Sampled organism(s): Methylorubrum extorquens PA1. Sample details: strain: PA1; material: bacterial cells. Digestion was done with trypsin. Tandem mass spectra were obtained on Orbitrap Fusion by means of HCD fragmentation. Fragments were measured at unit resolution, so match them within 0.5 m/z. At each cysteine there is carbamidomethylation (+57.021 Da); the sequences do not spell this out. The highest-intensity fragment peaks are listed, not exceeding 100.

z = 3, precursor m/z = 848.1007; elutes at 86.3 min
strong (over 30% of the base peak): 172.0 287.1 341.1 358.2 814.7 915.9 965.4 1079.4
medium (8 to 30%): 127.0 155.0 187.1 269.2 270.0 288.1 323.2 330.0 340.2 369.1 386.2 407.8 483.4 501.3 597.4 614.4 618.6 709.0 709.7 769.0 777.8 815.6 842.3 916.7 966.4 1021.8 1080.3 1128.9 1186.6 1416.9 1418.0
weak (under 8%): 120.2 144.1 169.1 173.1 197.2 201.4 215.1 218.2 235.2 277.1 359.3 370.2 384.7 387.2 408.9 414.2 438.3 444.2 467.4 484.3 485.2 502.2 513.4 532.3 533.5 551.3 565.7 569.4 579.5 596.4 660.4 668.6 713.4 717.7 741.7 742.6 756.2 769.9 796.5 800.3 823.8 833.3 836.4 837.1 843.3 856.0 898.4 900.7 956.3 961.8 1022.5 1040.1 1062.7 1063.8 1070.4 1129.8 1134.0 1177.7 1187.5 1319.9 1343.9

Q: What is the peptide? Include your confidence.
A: GNDVDIVFEHPGEATFPVSTLVAK, probability 0.99

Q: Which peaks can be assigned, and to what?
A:
| m/z | ion |
|---|---|
| 120.2 | imm F |
| 172.0 | b2 |
| 218.2 | y2 |
| 269.2 | b3-H2O |
| 287.1 | b3 |
| 369.1 | b4-NH3 |
| 386.2 | b4 |
| 387.2 | b4 isotope |
| 407.8 | y8^2+ |
| 501.3 | b5 |
| 502.2 | b5 isotope |
| 513.4 | y5-H2O |
| 596.4 | b6-H2O |
| 597.4 | b6-NH3 |
| 614.4 | b6 |
| 618.6 | y6 |
| 660.4 | y13^2+ |
| 709.0 | y14^2+ |
| 713.4 | b7 |
| 777.8 | y15^2+ |
| 814.7 | y8 |
| 815.6 | y8 isotope |
| 915.9 | y17^2+ |
| 961.8 | y9 |
| 965.4 | y18^2+ |
| 1021.8 | y19^2+ |
| 1062.7 | y10 |
| 1079.4 | y20^2+ |
| 1128.9 | y21^2+ |
| 1186.6 | y22^2+ |
| 1319.9 | y13 |
| 1416.9 | y14 |
| 1418.0 | y14 isotope |

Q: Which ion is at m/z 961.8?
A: Ion: y9. m/z: 961.8. Corresponds to the last 9 residues (FPVSTLVAK), charge 1+.

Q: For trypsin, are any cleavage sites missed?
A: Zero missed sites.

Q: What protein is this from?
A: Alcohol dehydrogenase (adhA, Q49134), residues 300 to 323.

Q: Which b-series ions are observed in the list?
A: b2, b3, b4, b5, b6 and b7.